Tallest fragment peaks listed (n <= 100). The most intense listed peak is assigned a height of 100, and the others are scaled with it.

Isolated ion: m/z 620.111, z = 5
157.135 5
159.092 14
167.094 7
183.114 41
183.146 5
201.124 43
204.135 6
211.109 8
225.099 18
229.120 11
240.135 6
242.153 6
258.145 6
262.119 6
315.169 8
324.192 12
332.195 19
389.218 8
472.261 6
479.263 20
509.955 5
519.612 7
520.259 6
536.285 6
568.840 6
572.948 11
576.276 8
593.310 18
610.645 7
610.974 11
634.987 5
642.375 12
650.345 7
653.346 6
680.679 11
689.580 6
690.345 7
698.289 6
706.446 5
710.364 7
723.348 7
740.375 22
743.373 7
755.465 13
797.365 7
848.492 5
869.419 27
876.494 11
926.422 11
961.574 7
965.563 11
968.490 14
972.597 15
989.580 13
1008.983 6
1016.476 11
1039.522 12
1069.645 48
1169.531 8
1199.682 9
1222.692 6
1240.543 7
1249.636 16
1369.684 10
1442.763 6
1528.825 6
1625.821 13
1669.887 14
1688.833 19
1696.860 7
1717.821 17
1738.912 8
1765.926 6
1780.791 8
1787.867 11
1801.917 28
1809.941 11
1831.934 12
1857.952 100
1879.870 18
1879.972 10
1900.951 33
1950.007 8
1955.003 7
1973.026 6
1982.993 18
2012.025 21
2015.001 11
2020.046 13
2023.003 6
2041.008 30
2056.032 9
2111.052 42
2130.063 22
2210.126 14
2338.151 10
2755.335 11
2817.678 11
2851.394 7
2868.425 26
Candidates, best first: {"EVLAGRPLFPHVLC[Carbamidomethyl]H[Carbamidomethyl]NC[Carbamidomethyl]AVEFNFGQK": 0.35}
Observed mass: 3095.519 Da
Explained peaks: a2 at 201.124; b2-H2O at 211.109; b2 at 229.120; y4(2+) at 240.135; internal LAG at 242.153; y2-NH3 at 258.145; y3-NH3 at 315.169; b3-H2O at 324.192; y3 at 332.195; y4 at 479.263; y9(2+) at 520.259; y5-NH3 at 576.276; y5 at 593.310; b18(3+) at 710.364; y6-NH3 at 723.348; y6 at 740.375; b19(3+) at 743.373; y7 at 869.419; b9-H2O at 965.563; y8 at 968.490; y9 at 1039.522; b11-H2O at 1199.682; y23-NH3(2+) at 1369.684; b15-H2O at 1765.926; y14 at 1780.791; y15 at 1879.870; b16-H2O at 1879.972; b17-NH3 at 2041.008; b18-H2O at 2111.052; b19-H2O at 2210.126; y23 at 2755.335; y24-NH3 at 2851.394; y24 at 2868.425

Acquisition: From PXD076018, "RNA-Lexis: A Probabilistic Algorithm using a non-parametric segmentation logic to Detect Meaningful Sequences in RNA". Organism of origin: Homo sapiens. Digestion was done with trypsin. What were the spectra measured on? Orbitrap Exploris 480. Fragment m/z values are singly charged equivalents where a charge could be assigned, and as recorded otherwise.